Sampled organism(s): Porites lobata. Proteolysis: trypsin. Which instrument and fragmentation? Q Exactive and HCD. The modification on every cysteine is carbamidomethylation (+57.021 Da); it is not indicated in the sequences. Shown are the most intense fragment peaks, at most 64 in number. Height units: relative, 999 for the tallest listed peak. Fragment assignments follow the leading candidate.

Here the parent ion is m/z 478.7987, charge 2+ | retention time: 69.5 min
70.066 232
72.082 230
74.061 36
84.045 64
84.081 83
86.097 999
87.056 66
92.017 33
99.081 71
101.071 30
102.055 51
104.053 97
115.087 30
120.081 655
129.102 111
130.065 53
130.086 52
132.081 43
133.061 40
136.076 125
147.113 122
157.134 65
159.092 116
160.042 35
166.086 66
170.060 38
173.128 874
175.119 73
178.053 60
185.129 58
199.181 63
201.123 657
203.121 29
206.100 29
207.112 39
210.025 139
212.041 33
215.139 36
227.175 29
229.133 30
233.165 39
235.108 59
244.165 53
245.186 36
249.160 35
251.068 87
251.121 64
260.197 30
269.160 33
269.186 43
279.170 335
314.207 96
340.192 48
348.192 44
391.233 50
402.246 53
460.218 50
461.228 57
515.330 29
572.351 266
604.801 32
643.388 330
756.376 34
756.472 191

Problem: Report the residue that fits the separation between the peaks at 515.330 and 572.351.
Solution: The spacing of 57.021 matches glycine (G), whose residue mass is 57.021.

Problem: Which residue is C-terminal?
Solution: Residue: arginine (R).

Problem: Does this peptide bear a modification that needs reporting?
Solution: No reportable modification.

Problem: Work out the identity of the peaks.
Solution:
86.097	Imm-L/I
87.056	Imm-N
157.134	int(LA-CO)
173.128	a2
175.119	y1
185.129	int(LA)
199.181	int(LL-CO)
201.123	b2
227.175	int(LL)
314.207	b3
402.246	y3
515.330	y4
572.351	y5
643.388	y6
756.472	y7

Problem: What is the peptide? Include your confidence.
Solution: {"SLLAGLLNR": "99%"}

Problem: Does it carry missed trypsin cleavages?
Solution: Count: 0.

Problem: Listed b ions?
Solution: b2 and b3.

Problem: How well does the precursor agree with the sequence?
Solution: The calculated value is m/z 478.7980, and the resulting error is +1.4 ppm.